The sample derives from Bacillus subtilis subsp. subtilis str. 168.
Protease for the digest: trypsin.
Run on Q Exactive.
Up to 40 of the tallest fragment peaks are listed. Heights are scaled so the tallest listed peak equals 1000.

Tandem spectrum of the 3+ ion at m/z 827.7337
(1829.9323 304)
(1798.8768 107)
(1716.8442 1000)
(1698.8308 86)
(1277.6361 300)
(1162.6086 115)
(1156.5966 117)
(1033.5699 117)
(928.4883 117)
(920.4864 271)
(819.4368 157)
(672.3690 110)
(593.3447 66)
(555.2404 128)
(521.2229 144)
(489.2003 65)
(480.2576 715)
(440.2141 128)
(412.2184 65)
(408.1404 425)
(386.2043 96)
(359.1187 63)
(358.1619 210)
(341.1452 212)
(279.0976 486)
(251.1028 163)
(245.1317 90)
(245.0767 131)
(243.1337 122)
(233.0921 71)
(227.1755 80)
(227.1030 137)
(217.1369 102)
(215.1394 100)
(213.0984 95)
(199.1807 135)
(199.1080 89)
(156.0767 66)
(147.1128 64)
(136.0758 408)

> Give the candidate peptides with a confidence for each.
YDELMLPENVDELTFSSTHLK (high)

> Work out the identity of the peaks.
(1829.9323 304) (y16)
(1798.8768 107) (unassigned)
(1716.8442 1000) (y15)
(1698.8308 86) (y15-H2O)
(1277.6361 300) (y11)
(1162.6086 115) (y10)
(1156.5966 117) (unassigned)
(1033.5699 117) (y9)
(928.4883 117) (unassigned)
(920.4864 271) (y8)
(819.4368 157) (y7)
(672.3690 110) (y6)
(593.3447 66) (unassigned)
(555.2404 128) (int. PENVD)
(521.2229 144) (b4)
(489.2003 65) (int. DELM)
(480.2576 715) (unassigned)
(440.2141 128) (int. PENV)
(412.2184 65) (unassigned)
(408.1404 425) (b3)
(386.2043 96) (unassigned)
(359.1187 63) (unassigned)
(358.1619 210) (int. DEL)
(341.1452 212) (int. PEN)
(279.0976 486) (b2)
(251.1028 163) (a2)
(245.1317 90) (int. LM)
(245.0767 131) (int. DE)
(243.1337 122) (int. EL)
(233.0921 71) (unassigned)
(227.1755 80) (unassigned)
(227.1030 137) (int. PE)
(217.1369 102) (int. LM-CO)
(215.1394 100) (int. LT)
(213.0984 95) (unassigned)
(199.1807 135) (unassigned)
(199.1080 89) (int. PE-CO)
(156.0767 66) (unassigned)
(147.1128 64) (y1)
(136.0758 408) (immonium Y)